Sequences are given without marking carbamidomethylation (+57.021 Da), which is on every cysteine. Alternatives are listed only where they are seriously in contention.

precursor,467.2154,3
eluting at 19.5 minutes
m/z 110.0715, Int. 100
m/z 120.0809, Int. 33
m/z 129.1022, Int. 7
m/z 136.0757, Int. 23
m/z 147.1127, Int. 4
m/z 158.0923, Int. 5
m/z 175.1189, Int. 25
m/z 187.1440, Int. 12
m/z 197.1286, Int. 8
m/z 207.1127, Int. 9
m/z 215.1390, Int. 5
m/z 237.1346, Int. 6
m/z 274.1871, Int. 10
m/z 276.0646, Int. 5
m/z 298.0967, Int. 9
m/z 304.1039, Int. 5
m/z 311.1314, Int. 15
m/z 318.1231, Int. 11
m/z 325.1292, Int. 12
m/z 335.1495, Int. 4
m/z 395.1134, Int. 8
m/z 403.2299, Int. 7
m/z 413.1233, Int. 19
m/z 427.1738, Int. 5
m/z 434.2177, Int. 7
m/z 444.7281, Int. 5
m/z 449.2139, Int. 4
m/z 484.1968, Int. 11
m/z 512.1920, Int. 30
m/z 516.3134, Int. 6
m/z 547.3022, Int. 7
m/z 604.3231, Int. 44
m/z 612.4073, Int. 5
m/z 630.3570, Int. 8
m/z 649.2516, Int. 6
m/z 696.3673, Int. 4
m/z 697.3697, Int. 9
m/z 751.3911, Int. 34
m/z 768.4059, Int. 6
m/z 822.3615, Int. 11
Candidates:
1. HCDVHFGLVCR [0.99]
PTMs: only the fixed ones
Formula: C59H90N20O16S2
Mass error: -3.0 ppm
Share of listed intensity explained: 71%
Bond coverage: 9 of 10
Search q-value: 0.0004
From protein: Mucin-5B (MUC5B, Q9HC84)
Location: 1567-1577
Taxon: Homo sapiens
Measured neutral mass: 1398.624 Da
Specificity: one end was not made by the enzyme
Order not shown by the fragments: H1-C2
Assignments:
imm H 110.0715
imm F 120.0809
y1-NH3 158.0923
y1 175.1189
internal VH 237.1346
internal CD 276.0646
b2 298.0967
y2-NH3 318.1231
b5++ 325.1292
y2 335.1495
b3-H2O 395.1134
b3 413.1233
b7++ 427.1738
y3 434.2177
y7++ 444.7281
a4 484.1968
b4 512.1920
y4 547.3022
y5 604.3231
b5 649.2516
y6 751.3911

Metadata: The sample analysed here came from Homo sapiens. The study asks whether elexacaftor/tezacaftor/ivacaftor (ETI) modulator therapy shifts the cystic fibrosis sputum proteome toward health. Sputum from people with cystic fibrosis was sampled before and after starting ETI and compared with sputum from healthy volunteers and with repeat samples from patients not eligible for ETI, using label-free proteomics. Sample conditions: material: sputum. Proteins were subjected to digestion with trypsin. Instrument: Q Exactive HF.